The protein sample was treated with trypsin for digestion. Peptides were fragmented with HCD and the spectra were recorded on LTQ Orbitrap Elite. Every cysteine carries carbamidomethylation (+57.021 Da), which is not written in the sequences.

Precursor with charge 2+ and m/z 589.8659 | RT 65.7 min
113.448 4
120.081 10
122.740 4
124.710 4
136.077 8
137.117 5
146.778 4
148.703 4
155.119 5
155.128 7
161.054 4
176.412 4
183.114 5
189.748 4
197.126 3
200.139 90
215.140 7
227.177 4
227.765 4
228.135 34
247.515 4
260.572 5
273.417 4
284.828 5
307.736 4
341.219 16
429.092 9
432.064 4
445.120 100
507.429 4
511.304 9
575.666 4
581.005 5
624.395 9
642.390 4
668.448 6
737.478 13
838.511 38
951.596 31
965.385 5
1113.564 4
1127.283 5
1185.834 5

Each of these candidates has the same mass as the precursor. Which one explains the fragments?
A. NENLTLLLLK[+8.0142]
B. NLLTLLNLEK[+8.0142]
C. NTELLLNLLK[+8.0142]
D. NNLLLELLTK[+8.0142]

The answer is B. Matched b and y ions by option: 1 for A, 7 for B, 1 for C and 1 for D.

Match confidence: near certain
Explained peaks: a2 = 200.139 | y7 = 838.511 | b2 = 228.135 | y8 = 951.596 | b3 = 341.219 | y6 = 737.478 | y4 = 511.304 | y1 = 155.128 | LT internal = 215.140 | y1-H2O = 137.117 | LL internal = 227.177